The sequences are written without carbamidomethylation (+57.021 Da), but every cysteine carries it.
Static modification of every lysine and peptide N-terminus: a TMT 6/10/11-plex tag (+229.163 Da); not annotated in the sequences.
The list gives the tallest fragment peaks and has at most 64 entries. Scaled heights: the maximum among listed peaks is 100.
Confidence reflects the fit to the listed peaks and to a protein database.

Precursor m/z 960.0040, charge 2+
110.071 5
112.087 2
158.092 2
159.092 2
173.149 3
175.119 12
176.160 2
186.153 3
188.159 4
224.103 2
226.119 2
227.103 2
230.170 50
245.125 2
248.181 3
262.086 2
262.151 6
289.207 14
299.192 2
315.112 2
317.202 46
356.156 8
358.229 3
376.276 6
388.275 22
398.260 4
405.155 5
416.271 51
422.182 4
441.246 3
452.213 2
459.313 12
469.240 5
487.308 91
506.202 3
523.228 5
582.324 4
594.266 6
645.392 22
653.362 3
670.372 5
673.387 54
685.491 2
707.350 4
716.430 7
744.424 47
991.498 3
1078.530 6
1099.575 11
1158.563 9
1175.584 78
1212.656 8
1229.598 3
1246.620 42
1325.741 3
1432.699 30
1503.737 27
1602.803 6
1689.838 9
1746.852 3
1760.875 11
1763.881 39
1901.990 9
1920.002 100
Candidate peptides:
- SVAWAPSGNLLATCSR: very high, 99%
PTMs: only the fixed ones; Formula: C80[13C]4H136N23[15N]O25S; Precursor error: +0.0 ppm; From protein: Probable cytosolic iron-sulfur protein assembly protein CIAO1 (CIAO1, O76071); Organism: Homo sapiens; Measured neutral mass: 1917.993 Da
Matched peaks:
487.308	b3
1175.584	y11
673.387	b4
416.271	b2
230.170	cleaved tag
744.424	b5
317.202	b1
1246.620	y12
1432.699	y13
1503.737	y14
388.275	a2
645.392	a4
289.207	a1
459.313	a3
175.119	y1
1099.575	b9
1158.563	y11-NH3
356.156	int(PSGN)
1212.656	b10
716.430	a5
1602.803	y15
594.266	y5
1078.530	y10
262.151	y2
469.240	int(PSGNL)
523.228	y4
405.155	y3-NH3
422.182	y3
582.324	int(PSGNLL)
398.260	b2-H2O
707.350	y6
991.498	y9
1229.598	y12-NH3
506.202	y4-NH3
1325.741	b11
245.125	y2-NH3
159.092	immonium W
262.086	int(TC)
112.087	immonium R-NH3
158.092	y1-NH3

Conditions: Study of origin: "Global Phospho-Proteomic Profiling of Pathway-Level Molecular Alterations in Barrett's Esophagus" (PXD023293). Source species: Homo sapiens. Sample details: material: esophageal biopsy; multiplexed: Barrett's esophagus, paired adjacent normal and non-Barrett's control biopsies. Proteins were subjected to digestion with trypsin. Measurements were performed with Q Exactive HF-X as the instrument. Peaks come from MaxQuant's processed lists, in which most multiply charged fragments are given as 1+.